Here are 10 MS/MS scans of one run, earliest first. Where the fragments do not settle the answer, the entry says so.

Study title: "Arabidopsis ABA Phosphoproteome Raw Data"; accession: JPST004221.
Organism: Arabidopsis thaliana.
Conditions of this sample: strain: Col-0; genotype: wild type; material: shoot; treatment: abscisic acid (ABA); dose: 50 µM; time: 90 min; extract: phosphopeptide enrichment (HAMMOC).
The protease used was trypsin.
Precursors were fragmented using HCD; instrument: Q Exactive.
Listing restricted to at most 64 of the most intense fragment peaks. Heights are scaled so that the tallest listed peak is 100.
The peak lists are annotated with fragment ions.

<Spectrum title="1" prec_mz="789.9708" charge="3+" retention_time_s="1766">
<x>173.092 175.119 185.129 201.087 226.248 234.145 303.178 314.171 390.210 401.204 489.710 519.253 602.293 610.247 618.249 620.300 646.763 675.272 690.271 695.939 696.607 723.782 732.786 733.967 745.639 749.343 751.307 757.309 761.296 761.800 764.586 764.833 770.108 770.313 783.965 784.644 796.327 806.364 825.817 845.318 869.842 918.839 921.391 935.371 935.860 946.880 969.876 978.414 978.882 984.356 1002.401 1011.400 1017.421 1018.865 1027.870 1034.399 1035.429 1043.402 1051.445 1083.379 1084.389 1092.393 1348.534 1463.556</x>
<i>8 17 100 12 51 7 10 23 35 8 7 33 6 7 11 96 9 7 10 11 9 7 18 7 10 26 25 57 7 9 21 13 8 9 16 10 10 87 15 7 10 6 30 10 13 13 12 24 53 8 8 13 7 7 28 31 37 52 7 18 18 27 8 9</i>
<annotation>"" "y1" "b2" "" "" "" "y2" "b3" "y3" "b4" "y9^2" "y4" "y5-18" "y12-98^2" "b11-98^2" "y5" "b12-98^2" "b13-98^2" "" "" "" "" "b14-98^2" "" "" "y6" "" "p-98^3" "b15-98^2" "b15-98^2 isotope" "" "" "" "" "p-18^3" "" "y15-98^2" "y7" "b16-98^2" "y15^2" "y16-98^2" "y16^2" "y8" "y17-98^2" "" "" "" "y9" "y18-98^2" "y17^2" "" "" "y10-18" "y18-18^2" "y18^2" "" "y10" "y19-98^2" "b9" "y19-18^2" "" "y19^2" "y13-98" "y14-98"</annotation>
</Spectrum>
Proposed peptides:
  ALESMM(ox)KDES(ph)DGGDGETESQR (0.95)
Mods: oxidation on M6 and phosphorylation on S10
Calculated mass: 2366.8880 Da
Precursor mass error: +1.1 ppm
Explained intensity: 75%

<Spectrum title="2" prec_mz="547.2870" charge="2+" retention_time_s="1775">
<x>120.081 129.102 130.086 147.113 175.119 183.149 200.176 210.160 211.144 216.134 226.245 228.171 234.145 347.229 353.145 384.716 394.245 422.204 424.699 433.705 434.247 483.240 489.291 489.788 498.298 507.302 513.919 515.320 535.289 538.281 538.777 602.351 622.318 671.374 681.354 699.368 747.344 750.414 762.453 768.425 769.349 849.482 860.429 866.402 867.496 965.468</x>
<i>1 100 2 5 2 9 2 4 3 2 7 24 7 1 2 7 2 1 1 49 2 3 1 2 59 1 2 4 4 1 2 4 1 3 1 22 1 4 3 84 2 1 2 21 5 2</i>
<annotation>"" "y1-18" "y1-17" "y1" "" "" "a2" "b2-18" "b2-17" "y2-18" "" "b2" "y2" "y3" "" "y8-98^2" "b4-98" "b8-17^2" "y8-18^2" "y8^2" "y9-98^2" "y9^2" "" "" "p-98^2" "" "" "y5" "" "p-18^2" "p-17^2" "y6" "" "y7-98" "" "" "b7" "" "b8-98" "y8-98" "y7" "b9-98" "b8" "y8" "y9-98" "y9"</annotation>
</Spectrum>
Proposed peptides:
  KVPS(ph)SPALSK (0.95)
Mods: phosphorylation on S4
Calculated mass: 1092.5580 Da
Precursor mass error: +1.3 ppm
Explained intensity: 88%

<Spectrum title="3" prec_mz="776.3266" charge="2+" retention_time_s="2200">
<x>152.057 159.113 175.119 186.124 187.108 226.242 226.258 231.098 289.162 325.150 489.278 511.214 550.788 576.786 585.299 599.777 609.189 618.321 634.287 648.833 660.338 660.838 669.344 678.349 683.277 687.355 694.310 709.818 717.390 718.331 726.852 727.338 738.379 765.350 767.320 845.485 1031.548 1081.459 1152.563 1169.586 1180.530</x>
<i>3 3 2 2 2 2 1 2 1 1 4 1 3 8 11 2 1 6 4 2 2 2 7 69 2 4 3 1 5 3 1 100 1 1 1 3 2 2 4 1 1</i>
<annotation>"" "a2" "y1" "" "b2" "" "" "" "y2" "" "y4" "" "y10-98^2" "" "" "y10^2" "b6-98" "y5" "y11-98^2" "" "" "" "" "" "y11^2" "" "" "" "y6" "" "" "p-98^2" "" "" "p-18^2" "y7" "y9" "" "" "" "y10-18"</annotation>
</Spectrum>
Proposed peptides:
  SVS(ph)S(ph)GEKVESLNR (0.99)
Mods: phosphorylation on S3 and phosphorylation on S4
Calculated mass: 1550.6379 Da
Precursor mass error: +0.5 ppm
Explained intensity: 52%

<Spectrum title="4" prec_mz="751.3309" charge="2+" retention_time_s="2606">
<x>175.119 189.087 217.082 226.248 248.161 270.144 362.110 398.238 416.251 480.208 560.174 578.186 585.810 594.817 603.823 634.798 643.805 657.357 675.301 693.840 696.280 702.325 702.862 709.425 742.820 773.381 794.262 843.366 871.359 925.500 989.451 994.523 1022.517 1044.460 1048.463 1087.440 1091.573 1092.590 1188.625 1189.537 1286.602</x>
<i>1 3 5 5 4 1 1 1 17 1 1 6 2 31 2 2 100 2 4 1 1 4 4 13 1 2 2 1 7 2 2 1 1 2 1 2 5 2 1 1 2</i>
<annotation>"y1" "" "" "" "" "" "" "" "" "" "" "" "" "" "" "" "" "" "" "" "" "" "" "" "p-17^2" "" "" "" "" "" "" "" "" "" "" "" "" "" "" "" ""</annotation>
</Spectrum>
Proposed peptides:
  NATESQS(ph)LTSIDR (0.20)
  NATESQSLTS(ph)IDR (0.15)
  NATES(ph)QSLTSIDR (0.15)
  NATESQSLT(ph)SIDR (0.05)

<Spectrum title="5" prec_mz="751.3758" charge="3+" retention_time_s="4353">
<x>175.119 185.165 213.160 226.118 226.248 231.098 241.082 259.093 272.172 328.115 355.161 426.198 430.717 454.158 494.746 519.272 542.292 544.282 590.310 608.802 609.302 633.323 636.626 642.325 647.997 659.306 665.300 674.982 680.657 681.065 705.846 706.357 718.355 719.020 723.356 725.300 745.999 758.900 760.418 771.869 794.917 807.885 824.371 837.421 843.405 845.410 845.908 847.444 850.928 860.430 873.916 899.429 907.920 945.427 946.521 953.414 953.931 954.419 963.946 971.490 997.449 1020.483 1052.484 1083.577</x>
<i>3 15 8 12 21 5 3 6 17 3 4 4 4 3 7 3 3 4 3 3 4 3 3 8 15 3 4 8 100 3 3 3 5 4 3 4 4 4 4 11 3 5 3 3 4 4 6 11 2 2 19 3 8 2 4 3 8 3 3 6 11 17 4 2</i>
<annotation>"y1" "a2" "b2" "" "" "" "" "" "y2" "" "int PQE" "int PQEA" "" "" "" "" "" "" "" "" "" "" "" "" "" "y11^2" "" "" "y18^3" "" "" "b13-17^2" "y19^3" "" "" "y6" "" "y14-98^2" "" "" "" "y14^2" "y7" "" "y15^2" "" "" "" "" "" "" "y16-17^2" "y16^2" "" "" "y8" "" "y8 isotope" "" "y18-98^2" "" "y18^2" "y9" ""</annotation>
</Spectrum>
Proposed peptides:
  VLPQEAPSLHQVEVGQTS(ph)PR (0.90)
  VLPQEAPSLHQVEVGQT(ph)SPR (0.05)
Mods: phosphorylation on S18
Calculated mass: 2251.0998 Da
Precursor mass error: +2.6 ppm
Explained intensity: 49%

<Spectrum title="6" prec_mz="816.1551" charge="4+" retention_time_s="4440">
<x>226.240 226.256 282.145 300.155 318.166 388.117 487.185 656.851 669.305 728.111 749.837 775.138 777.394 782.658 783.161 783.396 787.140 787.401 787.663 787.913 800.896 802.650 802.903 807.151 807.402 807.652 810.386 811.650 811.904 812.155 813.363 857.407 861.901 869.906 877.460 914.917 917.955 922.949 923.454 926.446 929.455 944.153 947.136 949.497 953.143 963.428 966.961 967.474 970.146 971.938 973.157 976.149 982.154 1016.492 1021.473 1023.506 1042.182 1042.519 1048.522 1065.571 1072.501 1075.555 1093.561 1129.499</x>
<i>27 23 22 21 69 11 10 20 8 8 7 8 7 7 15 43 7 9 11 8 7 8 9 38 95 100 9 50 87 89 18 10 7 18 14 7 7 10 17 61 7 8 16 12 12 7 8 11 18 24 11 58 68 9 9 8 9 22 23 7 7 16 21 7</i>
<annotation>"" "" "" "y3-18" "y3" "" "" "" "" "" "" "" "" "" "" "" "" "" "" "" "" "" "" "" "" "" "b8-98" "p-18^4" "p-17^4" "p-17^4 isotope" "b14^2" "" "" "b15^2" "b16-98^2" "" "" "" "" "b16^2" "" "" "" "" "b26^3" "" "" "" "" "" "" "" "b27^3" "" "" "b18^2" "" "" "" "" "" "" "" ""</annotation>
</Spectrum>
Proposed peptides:
  AS(ph)PSQNRSPQNLHQLLPPPRPLSSSSSPTT (0.25)
  ASPSQNRS(ph)PQNLHQLLPPPRPLSSSSSPTT (0.25)
  ASPS(ph)QNRSPQNLHQLLPPPRPLSSSSSPTT (0.05)

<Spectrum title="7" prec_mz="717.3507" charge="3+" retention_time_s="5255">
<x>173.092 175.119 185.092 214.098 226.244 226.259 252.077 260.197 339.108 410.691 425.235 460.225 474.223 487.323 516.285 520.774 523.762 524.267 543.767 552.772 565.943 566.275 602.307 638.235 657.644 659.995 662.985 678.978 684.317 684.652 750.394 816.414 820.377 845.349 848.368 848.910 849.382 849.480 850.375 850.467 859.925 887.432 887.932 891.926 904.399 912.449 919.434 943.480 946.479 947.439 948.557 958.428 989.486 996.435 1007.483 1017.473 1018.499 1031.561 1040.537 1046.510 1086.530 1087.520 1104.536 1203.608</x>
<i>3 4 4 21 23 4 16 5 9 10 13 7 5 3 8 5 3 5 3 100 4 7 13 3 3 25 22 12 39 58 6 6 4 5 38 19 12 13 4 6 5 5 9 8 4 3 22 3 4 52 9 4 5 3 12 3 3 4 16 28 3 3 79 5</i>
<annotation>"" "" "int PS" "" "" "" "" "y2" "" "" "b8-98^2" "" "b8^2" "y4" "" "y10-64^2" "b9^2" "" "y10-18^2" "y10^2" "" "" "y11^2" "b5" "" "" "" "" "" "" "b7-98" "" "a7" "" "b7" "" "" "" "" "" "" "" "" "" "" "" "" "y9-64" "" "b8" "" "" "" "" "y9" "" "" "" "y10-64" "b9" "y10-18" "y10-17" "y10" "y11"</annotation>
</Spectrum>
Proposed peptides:
  IHYS(ph)GPLVVPSGNM(ox)DQVLK (0.55)
  IHY(ph)SGPLVVPSGNM(ox)DQVLK (0.30)

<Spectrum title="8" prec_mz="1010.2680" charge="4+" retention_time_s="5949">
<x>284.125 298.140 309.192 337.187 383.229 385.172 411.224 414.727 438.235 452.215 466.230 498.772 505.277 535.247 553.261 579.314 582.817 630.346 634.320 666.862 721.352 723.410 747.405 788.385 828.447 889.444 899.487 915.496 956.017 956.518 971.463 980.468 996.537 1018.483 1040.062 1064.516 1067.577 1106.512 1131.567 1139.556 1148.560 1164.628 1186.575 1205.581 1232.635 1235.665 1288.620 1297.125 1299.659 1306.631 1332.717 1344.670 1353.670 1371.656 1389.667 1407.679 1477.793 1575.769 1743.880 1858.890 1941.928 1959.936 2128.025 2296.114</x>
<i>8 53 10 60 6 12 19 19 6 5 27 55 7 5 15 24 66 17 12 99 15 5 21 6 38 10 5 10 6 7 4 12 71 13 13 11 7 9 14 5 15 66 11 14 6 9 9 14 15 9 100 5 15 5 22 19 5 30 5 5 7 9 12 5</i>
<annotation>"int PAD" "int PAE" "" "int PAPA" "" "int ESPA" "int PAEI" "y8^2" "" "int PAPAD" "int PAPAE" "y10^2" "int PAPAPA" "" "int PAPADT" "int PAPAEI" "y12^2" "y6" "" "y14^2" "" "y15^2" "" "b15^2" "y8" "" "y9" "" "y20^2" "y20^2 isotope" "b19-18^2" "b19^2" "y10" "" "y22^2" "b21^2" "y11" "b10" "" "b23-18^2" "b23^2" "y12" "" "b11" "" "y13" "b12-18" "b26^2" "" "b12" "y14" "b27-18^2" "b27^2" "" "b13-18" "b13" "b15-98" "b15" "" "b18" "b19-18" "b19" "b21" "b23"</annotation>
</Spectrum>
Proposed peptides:
  IALES(ph)ESPAKVTTPAPADTPAPAPAEIPAPAPAPTPADVTK (0.90)
Mods: phosphorylation on S5
Calculated mass: 4037.0286 Da
Precursor mass error: +3.5 ppm
Explained intensity: 87%

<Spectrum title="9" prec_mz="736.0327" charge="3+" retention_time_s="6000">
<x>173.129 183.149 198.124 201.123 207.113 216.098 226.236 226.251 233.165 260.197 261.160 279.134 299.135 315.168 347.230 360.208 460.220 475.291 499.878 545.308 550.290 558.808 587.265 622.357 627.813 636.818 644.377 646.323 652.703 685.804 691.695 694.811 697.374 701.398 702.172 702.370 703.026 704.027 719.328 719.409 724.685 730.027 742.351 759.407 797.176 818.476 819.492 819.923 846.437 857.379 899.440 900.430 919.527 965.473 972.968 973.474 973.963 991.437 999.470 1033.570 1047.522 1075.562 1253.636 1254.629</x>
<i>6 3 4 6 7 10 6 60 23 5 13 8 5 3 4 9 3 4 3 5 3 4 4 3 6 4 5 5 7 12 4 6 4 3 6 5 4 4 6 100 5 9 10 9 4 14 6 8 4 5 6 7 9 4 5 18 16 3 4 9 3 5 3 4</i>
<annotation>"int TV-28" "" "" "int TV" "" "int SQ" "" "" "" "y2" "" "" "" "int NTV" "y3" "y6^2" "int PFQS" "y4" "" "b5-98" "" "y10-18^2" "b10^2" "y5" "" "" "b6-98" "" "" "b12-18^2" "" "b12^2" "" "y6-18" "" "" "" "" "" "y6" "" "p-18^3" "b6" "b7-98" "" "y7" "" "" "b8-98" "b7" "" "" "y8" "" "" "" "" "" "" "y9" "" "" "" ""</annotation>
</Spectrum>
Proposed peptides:
  S(ph)FSKLVDSQTNTVPFQSLK (0.65)
  SFS(ph)KLVDSQTNTVPFQSLK (0.30)

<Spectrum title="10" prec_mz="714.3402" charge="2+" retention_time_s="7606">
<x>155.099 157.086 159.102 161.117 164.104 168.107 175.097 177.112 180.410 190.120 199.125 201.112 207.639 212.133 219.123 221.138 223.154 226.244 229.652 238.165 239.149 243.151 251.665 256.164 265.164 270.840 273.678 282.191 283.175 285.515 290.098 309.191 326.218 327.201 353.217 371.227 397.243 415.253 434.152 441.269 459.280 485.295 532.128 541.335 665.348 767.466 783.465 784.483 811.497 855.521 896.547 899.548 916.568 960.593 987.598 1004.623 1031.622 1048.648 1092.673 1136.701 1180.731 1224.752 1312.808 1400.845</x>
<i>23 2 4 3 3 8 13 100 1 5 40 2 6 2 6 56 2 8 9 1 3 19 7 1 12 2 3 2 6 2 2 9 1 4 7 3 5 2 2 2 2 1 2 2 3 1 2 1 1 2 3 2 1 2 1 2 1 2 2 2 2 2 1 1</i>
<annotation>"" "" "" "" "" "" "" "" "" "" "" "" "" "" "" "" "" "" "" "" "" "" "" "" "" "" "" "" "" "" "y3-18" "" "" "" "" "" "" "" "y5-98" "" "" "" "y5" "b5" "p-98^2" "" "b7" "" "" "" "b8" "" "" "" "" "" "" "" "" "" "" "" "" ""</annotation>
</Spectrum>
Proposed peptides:
  KAELVELLGS(ph)DSS (0.50)
  KAELVELLGSDS(ph)S (0.35)